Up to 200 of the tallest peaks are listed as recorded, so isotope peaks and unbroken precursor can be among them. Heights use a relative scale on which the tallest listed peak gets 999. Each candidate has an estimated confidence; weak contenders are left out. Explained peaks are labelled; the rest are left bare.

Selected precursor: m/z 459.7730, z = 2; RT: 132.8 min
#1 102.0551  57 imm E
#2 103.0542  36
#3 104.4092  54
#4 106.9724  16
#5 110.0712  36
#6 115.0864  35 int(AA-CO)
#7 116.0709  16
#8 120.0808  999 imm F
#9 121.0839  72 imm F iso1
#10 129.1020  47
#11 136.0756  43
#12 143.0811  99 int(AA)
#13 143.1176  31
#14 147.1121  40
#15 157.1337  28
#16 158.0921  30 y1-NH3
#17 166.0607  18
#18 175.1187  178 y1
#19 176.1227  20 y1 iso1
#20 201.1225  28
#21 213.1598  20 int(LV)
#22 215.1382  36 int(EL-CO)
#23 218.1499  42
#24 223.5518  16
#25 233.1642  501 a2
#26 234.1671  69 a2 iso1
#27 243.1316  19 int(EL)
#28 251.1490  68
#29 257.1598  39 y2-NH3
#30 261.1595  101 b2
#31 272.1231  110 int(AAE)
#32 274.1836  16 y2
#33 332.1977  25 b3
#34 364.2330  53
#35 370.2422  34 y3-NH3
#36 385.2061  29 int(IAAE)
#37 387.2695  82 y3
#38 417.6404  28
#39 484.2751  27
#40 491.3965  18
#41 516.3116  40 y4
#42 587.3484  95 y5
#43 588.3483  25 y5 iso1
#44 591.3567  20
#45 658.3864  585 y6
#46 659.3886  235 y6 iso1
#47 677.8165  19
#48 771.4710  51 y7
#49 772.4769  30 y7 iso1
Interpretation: FIAAELVR [0.99]
Mods: none
Formula: C43H71N11O11
Monoisotopic mass: 917.5335 Da
Precursor error: -2.2 ppm
Intensity explained: 84%
Backbone bonds with an ion: 7 of 7
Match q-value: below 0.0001
Source protein: GTPase Era (era, Q7WD33)
Residues: 191-198
Species: Bordetella bronchiseptica
Neutral mass: 917.531 Da

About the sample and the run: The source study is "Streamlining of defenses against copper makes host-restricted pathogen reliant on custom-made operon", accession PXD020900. The specimen is from Bordetella bronchiseptica. The sample: material: cells; medium: Stainer-Scholte medium. Proteins were digested with trypsin. Spectrometer: Q Exactive.